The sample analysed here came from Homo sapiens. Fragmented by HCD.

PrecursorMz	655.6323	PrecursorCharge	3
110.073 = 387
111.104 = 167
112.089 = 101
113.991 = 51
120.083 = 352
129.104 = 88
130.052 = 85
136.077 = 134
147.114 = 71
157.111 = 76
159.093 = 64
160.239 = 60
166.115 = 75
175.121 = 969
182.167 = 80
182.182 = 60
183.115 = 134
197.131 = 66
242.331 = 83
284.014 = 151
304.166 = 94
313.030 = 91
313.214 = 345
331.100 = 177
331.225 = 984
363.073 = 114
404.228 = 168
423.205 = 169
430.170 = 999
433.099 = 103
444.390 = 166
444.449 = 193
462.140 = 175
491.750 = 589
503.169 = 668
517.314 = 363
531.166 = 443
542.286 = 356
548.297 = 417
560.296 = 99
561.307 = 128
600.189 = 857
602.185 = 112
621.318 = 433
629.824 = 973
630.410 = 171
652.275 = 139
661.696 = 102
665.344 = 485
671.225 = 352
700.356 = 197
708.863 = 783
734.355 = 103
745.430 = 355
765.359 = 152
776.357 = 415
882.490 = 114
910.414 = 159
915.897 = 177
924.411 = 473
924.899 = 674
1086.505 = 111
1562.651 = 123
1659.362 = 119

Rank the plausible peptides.
- C[Carbamidomethyl]EVC[Carbamidomethyl]SAYLGLHDNDRR - very high

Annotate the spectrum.
  110.073 immonium H
  112.089 immonium R-17
  136.077 immonium Y
  157.111 y1-18
  166.115 y2(2+)
  175.121 y1
  313.214 y2-18
  331.225 y2
  423.205 int. GLHD
  491.750 y8(2+)
  542.286 y4-18
  548.297 y9(2+)
  560.296 y4
  629.824 y10(2+)
  665.344 y11(2+)
  708.863 y12(2+)

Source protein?
Putative RNA-binding protein Luc7-like 1 (LUC7L, Q9NQ29), residues 190 to 205; the same sequence is also encoded elsewhere (other genes: 1).

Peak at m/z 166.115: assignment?
Peak m/z 166.115 -> y2(2+): the last 2 residues (RR), charge 2+.

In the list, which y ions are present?
y1, y2, y4, y8, y9, y10, y11 and y12.